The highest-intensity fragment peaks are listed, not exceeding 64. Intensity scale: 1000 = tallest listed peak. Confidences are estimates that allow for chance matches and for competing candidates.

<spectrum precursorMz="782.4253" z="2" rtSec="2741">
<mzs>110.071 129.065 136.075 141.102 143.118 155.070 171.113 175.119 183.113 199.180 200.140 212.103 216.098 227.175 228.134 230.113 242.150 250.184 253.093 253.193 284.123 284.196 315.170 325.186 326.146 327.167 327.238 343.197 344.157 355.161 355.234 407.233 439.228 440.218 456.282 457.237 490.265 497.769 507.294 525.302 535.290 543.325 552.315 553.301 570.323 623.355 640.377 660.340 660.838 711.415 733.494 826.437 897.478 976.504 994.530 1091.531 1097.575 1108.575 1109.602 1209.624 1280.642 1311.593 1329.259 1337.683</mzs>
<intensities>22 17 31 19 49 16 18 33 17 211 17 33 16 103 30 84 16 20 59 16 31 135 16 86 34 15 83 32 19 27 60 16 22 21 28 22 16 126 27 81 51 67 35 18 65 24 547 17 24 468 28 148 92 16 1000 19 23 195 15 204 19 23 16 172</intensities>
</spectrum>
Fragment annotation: 175.119: y1 +R, 543.325: y5, 640.377: y6 +P, 711.415: y7 +A, 826.437: y8 +D, 897.478: y9 +A, 994.530: y10 +P, 497.769: y10++, 1108.575: y11 +N, 1209.624: y12 +T, 1337.683: y14 +GA, 227.175: b2 +LI, 284.196: b3 +G, 355.234: b4 +A, 456.282: b5 +T, 570.323: b6 +N, 623.355: y6-NH3, 660.340: y14-H2O++, 552.315: b6-H2O, 553.301: b6-NH3, 199.180: a2, 327.238: a4, 129.065: internal GA, 143.118: internal IG-CO, 171.113: internal IG, 212.103: internal NP, 216.098: internal TN, 230.113: internal GAT, 242.150: internal IGA, 284.123: internal PAD, 343.197: internal IGAT, 344.157: internal GATN, 355.161: internal PADA, 660.838: y14-H2O++ isotope
Ranking:
- LIGATNPADAPPGTIR (near certain)
Molecular formula: C68H114N20O22 | Calculated mass: 1562.8417 Da | Precursor error: -3.6 ppm | Explained intensity: 84% | Backbone bonds with an ion: 11 of 15 | From protein: Nucleoside diphosphate kinase 3 (NME3, Q13232) | Location: 107-122 | Species: Homo sapiens | Measured neutral mass: 1562.836 Da | Residues whose order the peaks leave open: P12-I15

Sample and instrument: Taxonomy: Homo sapiens. Sample details: strain: HCA2-hTert; material: primary fibroblasts; genotype: ATG7 knockout; treatment: heavy SILAC labeling (13C6 Arg, 13C6 Lys); time: 2 days of labeling; medium: SILAC MEM with 15% dialyzed FBS; setting: confluent quiescent culture. Method used for fragmentation: HCD.